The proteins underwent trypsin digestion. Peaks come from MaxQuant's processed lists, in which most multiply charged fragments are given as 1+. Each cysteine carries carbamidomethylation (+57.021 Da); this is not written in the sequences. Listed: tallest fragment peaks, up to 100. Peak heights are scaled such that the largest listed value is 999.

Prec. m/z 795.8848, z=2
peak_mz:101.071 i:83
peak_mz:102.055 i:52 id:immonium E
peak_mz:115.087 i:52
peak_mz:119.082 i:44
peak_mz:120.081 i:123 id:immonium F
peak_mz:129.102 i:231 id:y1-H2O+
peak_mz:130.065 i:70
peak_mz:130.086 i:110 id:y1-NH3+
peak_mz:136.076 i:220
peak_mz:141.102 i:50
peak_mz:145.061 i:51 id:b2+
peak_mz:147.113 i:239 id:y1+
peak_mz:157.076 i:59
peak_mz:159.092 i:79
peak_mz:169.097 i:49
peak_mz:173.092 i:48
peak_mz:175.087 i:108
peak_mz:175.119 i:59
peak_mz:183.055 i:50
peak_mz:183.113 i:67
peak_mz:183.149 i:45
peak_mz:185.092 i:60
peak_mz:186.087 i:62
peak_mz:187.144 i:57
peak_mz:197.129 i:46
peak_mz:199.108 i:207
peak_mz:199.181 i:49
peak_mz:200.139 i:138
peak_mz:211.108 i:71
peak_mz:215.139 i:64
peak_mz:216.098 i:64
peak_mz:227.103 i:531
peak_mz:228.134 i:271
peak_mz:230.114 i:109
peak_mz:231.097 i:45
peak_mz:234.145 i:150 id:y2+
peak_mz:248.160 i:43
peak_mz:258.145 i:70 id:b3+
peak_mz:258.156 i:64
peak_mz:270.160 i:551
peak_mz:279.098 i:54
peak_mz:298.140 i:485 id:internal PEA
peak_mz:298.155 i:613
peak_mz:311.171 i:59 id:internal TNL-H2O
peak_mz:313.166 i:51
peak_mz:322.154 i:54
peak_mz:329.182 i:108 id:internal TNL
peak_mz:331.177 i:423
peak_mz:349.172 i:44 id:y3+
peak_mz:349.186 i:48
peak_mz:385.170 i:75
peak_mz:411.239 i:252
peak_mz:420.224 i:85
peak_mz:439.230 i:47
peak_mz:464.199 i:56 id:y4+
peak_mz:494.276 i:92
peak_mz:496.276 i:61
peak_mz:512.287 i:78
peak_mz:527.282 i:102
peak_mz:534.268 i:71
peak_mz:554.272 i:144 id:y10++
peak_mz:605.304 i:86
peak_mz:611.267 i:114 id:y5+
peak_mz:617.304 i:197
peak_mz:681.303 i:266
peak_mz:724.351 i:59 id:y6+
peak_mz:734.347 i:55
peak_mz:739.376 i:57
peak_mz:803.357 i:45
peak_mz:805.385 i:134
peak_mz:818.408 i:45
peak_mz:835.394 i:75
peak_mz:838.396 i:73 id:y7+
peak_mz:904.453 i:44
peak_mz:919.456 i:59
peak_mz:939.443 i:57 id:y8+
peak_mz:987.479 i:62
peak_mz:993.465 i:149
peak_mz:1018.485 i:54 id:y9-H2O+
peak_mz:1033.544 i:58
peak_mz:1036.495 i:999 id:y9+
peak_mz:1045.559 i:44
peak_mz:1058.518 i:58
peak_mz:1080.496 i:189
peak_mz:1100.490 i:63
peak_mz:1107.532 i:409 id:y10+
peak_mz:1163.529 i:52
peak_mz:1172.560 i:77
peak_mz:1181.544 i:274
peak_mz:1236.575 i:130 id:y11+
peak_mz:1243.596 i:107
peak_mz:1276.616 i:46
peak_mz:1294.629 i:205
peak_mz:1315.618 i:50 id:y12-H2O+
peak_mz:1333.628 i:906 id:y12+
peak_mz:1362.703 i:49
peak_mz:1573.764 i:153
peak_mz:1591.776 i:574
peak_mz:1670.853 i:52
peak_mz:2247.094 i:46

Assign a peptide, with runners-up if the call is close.
- SGLPEAPTNLFDDSK - near certain, 99%